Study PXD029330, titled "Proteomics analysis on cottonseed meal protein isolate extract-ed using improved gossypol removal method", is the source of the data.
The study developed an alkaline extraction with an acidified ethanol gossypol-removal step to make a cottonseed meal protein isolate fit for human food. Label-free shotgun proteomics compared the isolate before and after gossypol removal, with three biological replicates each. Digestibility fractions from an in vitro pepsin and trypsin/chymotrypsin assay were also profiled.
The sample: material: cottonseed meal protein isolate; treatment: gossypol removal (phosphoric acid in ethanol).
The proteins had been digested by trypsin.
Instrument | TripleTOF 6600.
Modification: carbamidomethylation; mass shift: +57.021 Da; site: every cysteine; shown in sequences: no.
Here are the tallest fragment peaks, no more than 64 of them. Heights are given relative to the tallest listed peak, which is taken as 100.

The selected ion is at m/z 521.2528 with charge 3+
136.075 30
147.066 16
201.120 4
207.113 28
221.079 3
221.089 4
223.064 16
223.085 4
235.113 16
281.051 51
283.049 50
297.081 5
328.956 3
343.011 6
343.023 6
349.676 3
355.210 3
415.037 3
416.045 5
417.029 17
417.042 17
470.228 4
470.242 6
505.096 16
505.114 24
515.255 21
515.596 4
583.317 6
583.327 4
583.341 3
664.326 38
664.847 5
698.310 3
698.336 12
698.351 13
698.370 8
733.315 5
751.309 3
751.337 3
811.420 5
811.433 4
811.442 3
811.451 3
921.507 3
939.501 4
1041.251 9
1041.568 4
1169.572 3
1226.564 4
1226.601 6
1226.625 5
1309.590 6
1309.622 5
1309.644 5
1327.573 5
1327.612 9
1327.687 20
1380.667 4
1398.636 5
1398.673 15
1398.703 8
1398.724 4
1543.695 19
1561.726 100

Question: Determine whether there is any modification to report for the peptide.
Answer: No reportable modification.

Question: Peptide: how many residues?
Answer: A total of 14 residues.

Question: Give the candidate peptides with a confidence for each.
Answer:
1. YATGTEQLDLDHAK (firm, 99%)

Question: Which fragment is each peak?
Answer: y_3 355.210 | y_4 470.242 | y_5 583.317 | y_6 698.351 | y_6^2 349.676 | y_7 811.433 | y_8 939.501 | y_10 1169.572 | y_11 1226.601 | y_12^2 664.326 | y_13 1398.673 | b_7 751.337 | y_2-17 201.120 | y_12-18 1309.644 | y_13-18 1380.667 | b_7-18 733.315 | b_12-17 1327.573 | b_13-17 1398.636 | a_2 207.113 | parent-18^3 515.255 | immonium Y 136.075

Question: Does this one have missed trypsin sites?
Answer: Missed sites: 0.

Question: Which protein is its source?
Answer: Oleosin 18.2 kDa (MATP6-A, P29527), residues 122 to 135; the same sequence is also encoded elsewhere (other genes: 1).